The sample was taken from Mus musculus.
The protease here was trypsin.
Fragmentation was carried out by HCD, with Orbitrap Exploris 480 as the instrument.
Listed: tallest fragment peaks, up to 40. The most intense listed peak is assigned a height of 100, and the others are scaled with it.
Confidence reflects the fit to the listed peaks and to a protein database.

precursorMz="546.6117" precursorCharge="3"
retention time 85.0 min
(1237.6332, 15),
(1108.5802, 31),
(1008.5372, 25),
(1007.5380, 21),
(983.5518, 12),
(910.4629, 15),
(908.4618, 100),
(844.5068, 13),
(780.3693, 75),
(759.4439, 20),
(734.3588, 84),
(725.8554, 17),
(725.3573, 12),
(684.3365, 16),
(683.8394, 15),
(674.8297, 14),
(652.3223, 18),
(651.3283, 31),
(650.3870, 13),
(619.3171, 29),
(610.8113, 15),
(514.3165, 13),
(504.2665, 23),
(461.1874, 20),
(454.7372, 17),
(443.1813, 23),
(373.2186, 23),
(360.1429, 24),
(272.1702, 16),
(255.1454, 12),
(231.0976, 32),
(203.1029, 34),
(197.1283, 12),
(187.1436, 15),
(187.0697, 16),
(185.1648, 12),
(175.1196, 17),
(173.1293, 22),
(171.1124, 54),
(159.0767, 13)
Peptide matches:
1. AVTEETVKEFMTPR - 99%
Chemical formula: C71H116N18O24S
Bond coverage: 11 of 13
Source protein: Tryptophan--tRNA ligase, cytoplasmic (Wars1, P32921)
Protein's organism: Mus musculus
Residues the ladder does not order: A1-V2, T3-E4
Fragment matches: y1 +R = 175.12; y2 +P = 272.17; y3 +T = 373.22; y4 +M = 504.27; y5 +F = 651.33; y6 +E = 780.37; y7 +K = 908.46; y7²⁺ = 454.74; y8 +V = 1007.54; y9 +T = 1108.58; y10 +E = 1237.63; y10²⁺ = 619.32; y12²⁺ +TE = 734.36; b2 +AV = 171.11; b12²⁺ = 683.84; y2-NH3 = 255.15; y10-NH3²⁺ = 610.81; y12-H2O²⁺ = 725.36; y12-NH3²⁺ = 725.86; b12-H2O²⁺ = 674.83; TE-CO internal = 203.10; TE internal = 231.10; TEE internal = 360.14; TEET internal = 461.19; b12²⁺ iso1 = 684.34; y8 iso1 = 1008.54